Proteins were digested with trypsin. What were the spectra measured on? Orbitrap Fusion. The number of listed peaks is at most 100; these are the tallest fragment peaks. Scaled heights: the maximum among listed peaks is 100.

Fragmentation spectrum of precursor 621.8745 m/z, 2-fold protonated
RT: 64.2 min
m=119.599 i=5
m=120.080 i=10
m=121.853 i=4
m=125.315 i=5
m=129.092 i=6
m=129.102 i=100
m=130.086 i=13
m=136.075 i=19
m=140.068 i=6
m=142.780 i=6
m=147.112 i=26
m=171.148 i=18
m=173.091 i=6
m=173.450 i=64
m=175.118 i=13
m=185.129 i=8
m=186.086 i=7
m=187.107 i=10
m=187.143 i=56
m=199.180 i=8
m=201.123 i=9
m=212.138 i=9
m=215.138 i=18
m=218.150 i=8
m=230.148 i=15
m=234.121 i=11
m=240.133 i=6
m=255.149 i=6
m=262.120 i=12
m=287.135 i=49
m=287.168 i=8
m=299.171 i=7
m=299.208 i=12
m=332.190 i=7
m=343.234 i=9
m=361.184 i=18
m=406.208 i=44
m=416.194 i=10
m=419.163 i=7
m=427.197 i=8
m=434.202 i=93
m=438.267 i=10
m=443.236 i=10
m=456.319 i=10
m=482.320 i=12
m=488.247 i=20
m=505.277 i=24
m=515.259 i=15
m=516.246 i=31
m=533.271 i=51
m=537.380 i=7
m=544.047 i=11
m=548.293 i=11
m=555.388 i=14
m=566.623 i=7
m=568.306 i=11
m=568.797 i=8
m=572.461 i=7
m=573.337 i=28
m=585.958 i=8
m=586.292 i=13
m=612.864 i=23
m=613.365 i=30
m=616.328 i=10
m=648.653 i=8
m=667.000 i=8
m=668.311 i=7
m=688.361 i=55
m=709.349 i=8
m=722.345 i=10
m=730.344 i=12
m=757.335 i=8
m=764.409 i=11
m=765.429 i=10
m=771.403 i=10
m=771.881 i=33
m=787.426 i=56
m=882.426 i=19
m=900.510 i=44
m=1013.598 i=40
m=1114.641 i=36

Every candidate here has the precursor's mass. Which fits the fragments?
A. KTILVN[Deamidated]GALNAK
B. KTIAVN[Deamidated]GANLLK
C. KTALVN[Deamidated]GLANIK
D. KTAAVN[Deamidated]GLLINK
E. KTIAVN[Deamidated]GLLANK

It's A: KTILVN[Deamidated]GALNAK.

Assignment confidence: 99%
Explained peaks:
m/z 147.112: y1
m/z 218.150: y2
m/z 332.190: y3
m/z 573.337: y6
m/z 287.168: y6^2
m/z 688.361: y7
m/z 787.426: y8
m/z 900.510: y9
m/z 1013.598: y10
m/z 1114.641: y11
m/z 230.148: b2
m/z 343.234: b3
m/z 456.319: b4
m/z 555.388: b5
m/z 129.102: y1-18
m/z 130.086: y1-17
m/z 201.123: y2-17
m/z 212.138: b2-18
m/z 537.380: b5-18
m/z 612.864: prec-18^2
m/z 613.365: prec-17^2
m/z 299.171: ALN internal